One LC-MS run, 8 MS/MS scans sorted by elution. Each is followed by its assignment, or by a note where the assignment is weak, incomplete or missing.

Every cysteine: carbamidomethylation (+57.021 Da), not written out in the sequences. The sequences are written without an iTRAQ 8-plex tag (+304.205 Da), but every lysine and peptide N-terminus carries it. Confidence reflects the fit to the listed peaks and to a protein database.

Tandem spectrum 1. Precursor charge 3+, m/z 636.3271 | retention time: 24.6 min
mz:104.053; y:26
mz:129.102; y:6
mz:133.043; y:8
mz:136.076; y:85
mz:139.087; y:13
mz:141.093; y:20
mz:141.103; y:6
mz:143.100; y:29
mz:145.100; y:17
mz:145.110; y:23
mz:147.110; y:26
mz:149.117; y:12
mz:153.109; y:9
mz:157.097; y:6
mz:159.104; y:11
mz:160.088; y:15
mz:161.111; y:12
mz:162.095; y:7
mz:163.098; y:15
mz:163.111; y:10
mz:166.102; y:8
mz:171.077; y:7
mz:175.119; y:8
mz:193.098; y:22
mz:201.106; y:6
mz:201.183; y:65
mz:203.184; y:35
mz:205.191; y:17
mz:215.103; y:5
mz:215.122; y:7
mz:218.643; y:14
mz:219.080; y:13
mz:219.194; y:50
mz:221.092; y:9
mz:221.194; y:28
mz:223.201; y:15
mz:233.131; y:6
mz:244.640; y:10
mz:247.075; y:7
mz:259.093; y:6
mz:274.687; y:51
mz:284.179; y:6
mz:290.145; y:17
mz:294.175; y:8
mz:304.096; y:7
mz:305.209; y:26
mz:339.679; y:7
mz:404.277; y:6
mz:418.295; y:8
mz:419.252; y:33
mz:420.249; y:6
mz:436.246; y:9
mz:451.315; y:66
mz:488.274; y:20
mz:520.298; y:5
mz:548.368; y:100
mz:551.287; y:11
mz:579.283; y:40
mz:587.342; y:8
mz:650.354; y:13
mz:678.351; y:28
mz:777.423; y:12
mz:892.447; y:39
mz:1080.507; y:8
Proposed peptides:
1. NCVVDMGYDPK as its M+1 isotope, probability 0.99
Backbone bonds with an ion: 8 of 10; Protein match: Water-soluble carotenoid protein (MAE_18910, B0JWN3); Precursor neutral mass: 1905.959 Da (M+1 peak)
Explained peaks:
451.315  y1 +K
548.368  y2 +P
274.687  y2++
419.252  b1 +N
579.283  b2 +C
678.351  b3 +V
777.423  b4 +V
892.447  b5 +D
1080.507  b7 +MG
551.287  a2
650.354  a3
193.098  internal-GY-CO
215.103  internal-VD
219.080  internal-DM-CO
221.092  internal-GY
247.075  internal-DM
304.096  internal-DMG
104.053  imm. M
133.043  imm. C(cam)
136.076  imm. Y
305.209  tag ion

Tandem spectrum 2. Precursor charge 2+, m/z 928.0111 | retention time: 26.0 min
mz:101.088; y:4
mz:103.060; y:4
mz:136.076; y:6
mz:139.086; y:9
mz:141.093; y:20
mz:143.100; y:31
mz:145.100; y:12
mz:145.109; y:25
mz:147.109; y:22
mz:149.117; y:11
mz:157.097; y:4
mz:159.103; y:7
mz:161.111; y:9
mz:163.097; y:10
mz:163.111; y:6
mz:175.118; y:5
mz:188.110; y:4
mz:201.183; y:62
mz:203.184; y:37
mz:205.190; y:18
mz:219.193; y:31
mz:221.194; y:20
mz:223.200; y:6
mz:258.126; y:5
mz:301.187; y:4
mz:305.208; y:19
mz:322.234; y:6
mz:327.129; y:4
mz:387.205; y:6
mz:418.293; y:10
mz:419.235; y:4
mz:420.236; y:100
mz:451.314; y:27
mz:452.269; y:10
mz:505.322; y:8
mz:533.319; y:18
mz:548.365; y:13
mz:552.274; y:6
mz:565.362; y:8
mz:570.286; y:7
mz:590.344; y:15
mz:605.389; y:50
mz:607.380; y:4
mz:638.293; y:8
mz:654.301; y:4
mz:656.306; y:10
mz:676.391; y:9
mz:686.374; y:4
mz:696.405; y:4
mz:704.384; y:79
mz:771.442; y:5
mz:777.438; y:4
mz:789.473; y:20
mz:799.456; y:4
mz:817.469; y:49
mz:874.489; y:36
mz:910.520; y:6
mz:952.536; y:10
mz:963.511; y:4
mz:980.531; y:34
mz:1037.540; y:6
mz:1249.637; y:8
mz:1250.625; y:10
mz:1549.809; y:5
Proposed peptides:
1. DLGNIYPGDGPK as its M+1 isotope, probability 0.99
Backbone bonds with an ion: 10 of 11; Protein match: Chitinase (MAE_26300, B0JIF4); Precursor neutral mass: 1854.008 Da (M+1 peak)
Explained peaks:
451.314  y1 +K
548.365  y2 +P
605.389  y3 +G
777.438  y5 +GD
874.489  y6 +P
1037.540  y7 +Y
420.236  b1 +D
533.319  b2 +L
590.344  b3 +G
704.384  b4 +N
817.469  b5 +I
980.531  b6 +Y
1249.637  b9 +PGD
686.374  b4-H2O
799.456  b5-H2O
963.511  b6-NH3
505.322  a2
676.391  a4
789.473  a5
952.536  a6
327.129  internal-PGDG
136.076  imm. Y
305.208  tag ion

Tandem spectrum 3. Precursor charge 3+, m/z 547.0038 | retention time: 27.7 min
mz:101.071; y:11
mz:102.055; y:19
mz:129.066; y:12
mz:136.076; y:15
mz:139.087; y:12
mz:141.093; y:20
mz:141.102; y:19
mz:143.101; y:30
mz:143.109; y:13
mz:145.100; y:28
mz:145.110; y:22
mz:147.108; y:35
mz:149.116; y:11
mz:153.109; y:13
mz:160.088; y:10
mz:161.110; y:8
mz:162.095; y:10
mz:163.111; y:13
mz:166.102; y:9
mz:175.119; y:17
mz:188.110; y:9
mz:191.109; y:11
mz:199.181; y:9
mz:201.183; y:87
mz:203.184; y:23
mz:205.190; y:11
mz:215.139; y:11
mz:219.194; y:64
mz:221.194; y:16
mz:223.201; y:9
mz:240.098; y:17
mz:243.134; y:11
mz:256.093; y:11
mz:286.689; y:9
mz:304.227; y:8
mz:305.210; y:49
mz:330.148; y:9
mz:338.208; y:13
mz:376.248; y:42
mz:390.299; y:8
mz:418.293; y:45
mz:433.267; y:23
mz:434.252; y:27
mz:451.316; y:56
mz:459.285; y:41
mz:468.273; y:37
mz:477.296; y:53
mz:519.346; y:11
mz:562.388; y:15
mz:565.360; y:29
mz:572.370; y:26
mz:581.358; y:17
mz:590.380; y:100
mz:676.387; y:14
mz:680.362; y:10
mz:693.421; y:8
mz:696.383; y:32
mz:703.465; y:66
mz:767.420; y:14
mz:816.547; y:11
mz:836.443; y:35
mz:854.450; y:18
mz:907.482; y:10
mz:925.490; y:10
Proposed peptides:
1. ATLLLEQNK as its M+1 isotope, probability 0.99
Backbone bonds with an ion: 8 of 8; Protein match: Large ribosomal subunit protein uL23 (rplW, B0JI01); Precursor neutral mass: 1637.990 Da (M+1 peak)
Explained peaks:
451.316  y1 +K
565.360  y2 +N
693.421  y3 +Q
468.273  y5++ +LE
581.358  y7++ +LL
376.248  b1 +A
477.296  b2 +T
590.380  b3 +L
703.465  b4 +L
816.547  b5 +L
676.387  y3-NH3
459.285  b2-H2O
572.370  b3-H2O
562.388  a3
101.071  imm. Q
102.055  imm. E
305.210  tag ion

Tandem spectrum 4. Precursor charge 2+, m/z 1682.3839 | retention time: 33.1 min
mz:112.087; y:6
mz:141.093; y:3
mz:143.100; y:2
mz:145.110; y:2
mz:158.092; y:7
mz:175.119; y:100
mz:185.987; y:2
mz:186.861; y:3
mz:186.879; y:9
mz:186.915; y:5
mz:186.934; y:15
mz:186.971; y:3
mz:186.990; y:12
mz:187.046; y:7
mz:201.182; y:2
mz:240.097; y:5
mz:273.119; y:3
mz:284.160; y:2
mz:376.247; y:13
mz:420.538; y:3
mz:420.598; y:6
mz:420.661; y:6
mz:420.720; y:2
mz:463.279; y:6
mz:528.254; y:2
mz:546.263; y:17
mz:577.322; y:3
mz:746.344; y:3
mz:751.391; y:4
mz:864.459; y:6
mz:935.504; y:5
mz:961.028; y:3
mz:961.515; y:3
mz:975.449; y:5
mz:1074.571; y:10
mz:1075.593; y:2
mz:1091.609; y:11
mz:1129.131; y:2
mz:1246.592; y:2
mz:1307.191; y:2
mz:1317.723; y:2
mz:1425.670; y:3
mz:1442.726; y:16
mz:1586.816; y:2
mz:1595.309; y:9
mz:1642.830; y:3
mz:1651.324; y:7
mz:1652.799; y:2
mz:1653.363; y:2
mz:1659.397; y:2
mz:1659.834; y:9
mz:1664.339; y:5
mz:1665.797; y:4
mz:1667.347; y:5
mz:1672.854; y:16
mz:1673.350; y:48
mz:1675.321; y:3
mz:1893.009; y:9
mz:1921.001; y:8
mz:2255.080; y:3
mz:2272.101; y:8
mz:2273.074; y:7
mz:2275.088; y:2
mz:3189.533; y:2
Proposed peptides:
1. ASGGSSLARPQ(+0.98)LYQTVPVSAITQAEQQDR, probability 0.60
2. ASGGSSLARPQLYQTVPVSAITQAEQQDR as its M+1 isotope, probability 0.15
3. ASGGSSLARPQLYQ(+0.98)TVPVSAITQAEQQDR, probability 0.15
Protein match: Phycobiliprotein ApcE (apcE, B0JW16); Precursor neutral mass: 3362.753 Da
Explained peaks for the first candidate:
175.119  y1 +R
546.263  y4 +QQD
746.344  y6 +AE
975.449  y8 +TQ
1246.592  y11 +SAI
1442.726  y13 +PV
1642.830  y15 +TV
1307.191  y23++
376.247  b1 +A
463.279  b2 +S
577.322  b4 +GG
751.391  b6 +SS
864.459  b7 +L
935.504  b8 +A
1091.609  b9 +R
1317.723  b11 +PQ(+0.98)
961.515  b16++
1595.309  b28++
158.092  y1-NH3
273.119  y2-NH3
528.254  y4-H2O
1425.670  y13-NH3
1074.571  b9-NH3
1586.816  b28-NH3++
1673.350  prec-H2O++
284.160  internal-PVS
112.087  imm. R-NH3

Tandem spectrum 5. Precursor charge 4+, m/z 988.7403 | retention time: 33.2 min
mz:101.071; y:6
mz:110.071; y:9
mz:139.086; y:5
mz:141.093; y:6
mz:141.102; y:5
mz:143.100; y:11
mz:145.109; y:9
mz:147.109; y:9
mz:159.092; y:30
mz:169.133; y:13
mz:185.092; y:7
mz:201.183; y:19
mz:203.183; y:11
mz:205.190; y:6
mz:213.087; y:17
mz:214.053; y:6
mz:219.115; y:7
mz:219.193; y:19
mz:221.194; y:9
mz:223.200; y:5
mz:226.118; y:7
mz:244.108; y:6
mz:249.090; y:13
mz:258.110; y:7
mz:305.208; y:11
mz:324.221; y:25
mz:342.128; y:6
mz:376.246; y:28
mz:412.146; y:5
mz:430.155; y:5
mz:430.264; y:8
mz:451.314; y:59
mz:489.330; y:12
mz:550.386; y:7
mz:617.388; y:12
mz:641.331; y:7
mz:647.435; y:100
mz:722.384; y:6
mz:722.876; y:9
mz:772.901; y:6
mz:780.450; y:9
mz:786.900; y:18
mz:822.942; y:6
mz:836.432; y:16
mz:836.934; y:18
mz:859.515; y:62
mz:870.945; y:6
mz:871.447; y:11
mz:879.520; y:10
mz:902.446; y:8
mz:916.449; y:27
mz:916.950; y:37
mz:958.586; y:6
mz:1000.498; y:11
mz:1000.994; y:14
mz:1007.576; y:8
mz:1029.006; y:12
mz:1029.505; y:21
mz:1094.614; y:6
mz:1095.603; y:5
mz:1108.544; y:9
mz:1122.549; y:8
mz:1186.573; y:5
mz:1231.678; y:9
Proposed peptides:
1. AIQYVQSHPDEVCPAGWQEGDATM(+15.99)VPDPVK as its M+3 isotope, probability 0.95
Backbone bonds with an ion: 19 of 29; Protein match: thioredoxin-dependent peroxiredoxin (MAE_35830, B0JNH5); Precursor neutral mass: 3950.932 Da (M+3 peak)
Explained peaks:
451.314  y1 +K
550.386  y2 +V
647.435  y3 +P
324.221  y3++
859.515  y5 +PD
430.264  y5++
958.586  y6 +V
376.246  b1 +A
489.330  b2 +I
617.388  b3 +Q
780.450  b4 +Y
879.520  b5 +V
1007.576  b6 +Q
1094.614  b7 +S
1231.678  b8 +H
722.384  b10++ +PD
786.900  b11++ +E
836.432  b12++ +V
916.449  b13++ +C
1000.498  b15++ +PA
1029.006  b16++ +G
185.092  internal-PD-CO
213.087  internal-PD
226.118  internal-PAG
244.108  internal-GW
249.090  internal-TM(+15.99)
258.110  internal-QE
342.128  internal-PDE
430.155  internal-QEGD
101.071  imm. Q
110.071  imm. H
159.092  imm. W
836.934  b12++ 13C
916.950  b13++ 13C
1000.994  b15++ 13C
1029.505  b16++ 13C

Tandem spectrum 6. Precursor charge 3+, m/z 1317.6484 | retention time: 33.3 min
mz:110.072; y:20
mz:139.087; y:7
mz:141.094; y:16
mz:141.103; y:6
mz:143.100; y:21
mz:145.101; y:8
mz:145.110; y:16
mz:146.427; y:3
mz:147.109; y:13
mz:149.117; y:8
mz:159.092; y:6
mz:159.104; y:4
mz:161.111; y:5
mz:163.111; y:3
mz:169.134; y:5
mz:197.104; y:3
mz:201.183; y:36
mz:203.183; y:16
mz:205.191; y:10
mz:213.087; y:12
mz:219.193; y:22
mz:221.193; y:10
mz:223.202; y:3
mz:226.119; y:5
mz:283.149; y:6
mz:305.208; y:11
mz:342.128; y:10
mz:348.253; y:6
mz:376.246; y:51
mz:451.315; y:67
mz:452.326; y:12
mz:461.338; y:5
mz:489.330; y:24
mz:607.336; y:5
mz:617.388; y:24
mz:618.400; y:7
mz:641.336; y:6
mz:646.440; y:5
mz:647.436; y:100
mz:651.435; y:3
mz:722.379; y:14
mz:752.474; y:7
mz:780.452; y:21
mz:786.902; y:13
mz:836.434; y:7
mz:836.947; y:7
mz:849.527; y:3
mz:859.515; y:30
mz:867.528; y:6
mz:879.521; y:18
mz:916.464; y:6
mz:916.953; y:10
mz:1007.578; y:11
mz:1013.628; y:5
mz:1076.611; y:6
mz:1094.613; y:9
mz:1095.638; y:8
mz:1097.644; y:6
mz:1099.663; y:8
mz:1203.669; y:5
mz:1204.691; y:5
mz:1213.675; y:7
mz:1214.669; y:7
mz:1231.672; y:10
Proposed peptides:
1. AIQYVQSHPDEVCPAGWQEGDATM(+15.99)VPDPVK as its M+2 isotope, probability 0.95
Backbone bonds with an ion: 14 of 29; Protein match: thioredoxin-dependent peroxiredoxin (MAE_35830, B0JNH5); Precursor neutral mass: 3949.923 Da (M+2 peak)
Explained peaks:
451.315  y1 +K
647.436  y3 +PV
859.515  y5 +PD
376.246  b1 +A
489.330  b2 +I
617.388  b3 +Q
780.452  b4 +Y
879.521  b5 +V
1007.578  b6 +Q
1094.613  b7 +S
1231.672  b8 +H
722.379  b10++ +PD
786.902  b11++ +E
836.434  b12++ +V
1076.611  b7-H2O
1213.675  b8-H2O
607.336  b8-H2O++
348.253  a1
461.338  a2
1203.669  a8
213.087  internal-PD
226.119  internal-PAG
342.128  internal-PDE
110.072  imm. H
159.092  imm. W
1214.669  b8-H2O 13C

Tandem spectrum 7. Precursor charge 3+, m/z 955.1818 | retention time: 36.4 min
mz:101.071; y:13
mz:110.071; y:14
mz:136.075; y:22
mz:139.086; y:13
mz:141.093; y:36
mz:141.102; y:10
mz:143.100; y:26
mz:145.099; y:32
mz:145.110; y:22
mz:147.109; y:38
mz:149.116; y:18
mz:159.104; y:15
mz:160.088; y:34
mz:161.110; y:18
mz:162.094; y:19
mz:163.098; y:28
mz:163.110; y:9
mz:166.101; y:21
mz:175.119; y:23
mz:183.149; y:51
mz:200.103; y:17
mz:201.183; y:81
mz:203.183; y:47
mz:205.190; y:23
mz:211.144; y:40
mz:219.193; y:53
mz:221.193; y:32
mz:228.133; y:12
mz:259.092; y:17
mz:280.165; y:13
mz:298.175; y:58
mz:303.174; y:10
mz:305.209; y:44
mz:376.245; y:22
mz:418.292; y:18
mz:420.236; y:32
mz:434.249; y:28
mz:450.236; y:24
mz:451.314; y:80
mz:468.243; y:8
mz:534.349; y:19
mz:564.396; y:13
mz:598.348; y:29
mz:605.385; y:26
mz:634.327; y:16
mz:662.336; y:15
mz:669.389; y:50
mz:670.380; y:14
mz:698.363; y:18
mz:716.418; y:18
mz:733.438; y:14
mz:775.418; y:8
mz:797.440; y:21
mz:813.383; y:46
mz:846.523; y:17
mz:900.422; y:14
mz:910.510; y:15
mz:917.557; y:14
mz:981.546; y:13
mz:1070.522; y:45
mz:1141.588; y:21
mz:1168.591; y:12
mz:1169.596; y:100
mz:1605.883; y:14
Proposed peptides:
1. ETYN(+0.98)SLGVPISSTVQAIQAM(+15.99)K as its M+1 isotope, probability 0.75
Precursor neutral mass: 2862.524 Da (M+1 peak)
Explained peaks:
451.314  y1 +K
598.348  y2 +M(+15.99)
669.389  y3 +A
797.440  y4 +Q
910.510  y5 +I
981.546  y6 +A
434.249  b1 +E
698.363  b3 +TY
813.383  b4 +N(+0.98)
900.422  b5 +S
1070.522  b7 +LG
1169.596  b8 +V
534.349  y2-CH4SO
605.385  y3-CH4SO
846.523  y5-CH4SO
670.380  a3
1141.588  a8
280.165  internal-PIS-H2O
298.175  internal-PIS
101.071  imm. Q
136.075  imm. Y
305.209  tag ion

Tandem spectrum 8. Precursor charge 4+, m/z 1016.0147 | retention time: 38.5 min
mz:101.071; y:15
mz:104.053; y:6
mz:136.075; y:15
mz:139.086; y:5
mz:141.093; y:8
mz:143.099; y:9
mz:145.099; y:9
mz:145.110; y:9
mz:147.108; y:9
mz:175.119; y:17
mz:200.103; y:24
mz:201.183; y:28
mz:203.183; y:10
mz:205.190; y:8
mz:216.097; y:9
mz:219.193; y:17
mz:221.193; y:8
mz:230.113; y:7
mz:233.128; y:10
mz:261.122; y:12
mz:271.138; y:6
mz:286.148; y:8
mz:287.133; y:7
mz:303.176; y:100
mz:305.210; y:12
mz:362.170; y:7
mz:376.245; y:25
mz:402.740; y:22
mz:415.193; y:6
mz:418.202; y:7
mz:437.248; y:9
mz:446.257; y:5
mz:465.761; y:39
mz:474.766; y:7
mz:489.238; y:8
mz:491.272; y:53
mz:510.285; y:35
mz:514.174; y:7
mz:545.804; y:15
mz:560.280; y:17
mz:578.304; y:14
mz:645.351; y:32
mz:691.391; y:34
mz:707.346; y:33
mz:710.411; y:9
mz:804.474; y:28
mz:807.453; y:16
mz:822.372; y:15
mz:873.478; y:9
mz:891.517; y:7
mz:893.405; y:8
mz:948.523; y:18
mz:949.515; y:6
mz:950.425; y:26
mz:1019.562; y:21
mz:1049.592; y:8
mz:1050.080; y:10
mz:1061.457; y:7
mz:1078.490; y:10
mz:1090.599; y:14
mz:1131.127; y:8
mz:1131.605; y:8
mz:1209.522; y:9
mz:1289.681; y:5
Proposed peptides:
1. AN(+0.98)SLISGAAQAVYNKYPYTTQMQGANFAADQR as its M+2 isotope, probability 0.90
Backbone bonds with an ion: 18 of 31; Protein match: Phycocyanin alpha subunit (cpcA1, B0JHB6); Precursor neutral mass: 4060.030 Da (M+2 peak)
Explained peaks:
175.119  y1 +R
303.176  y2 +Q
418.202  y3 +D
489.238  y4 +A
560.280  y5 +A
707.346  y6 +F
376.245  b1 +A
491.272  b2 +N(+0.98)
578.304  b3 +S
691.391  b4 +L
804.474  b5 +I
891.517  b6 +S
948.523  b7 +G
1019.562  b8 +A
1090.599  b9 +A
1289.681  b11 +QA
1049.592  b15++
1131.127  b16++ +Y
286.148  y2-NH3
200.103  internal-AQ
216.097  internal-SGA
230.113  internal-TQ
233.128  internal-YP-CO
261.122  internal-YP
271.138  internal-AAQ
287.133  internal-SGAA
362.170  internal-PYT
710.411  internal-YNK
873.478  internal-YNKY
101.071  imm. Q
104.053  imm. M
136.075  imm. Y
305.210  tag ion

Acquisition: Sample organism: Microcystis aeruginosa. Sample details: strain: FACHB-905; material: cells; medium: BG-11 with varied phosphorus; time: 7 days; mixed conditions: phosphorus 5.4 mg/L (2 replicates), 0.054 mg/L (3 replicates), 0 mg/L (3 replicates); fraction: SCX fraction 7. The protease here was trypsin. These are HCD spectra acquired on Q Exactive HF.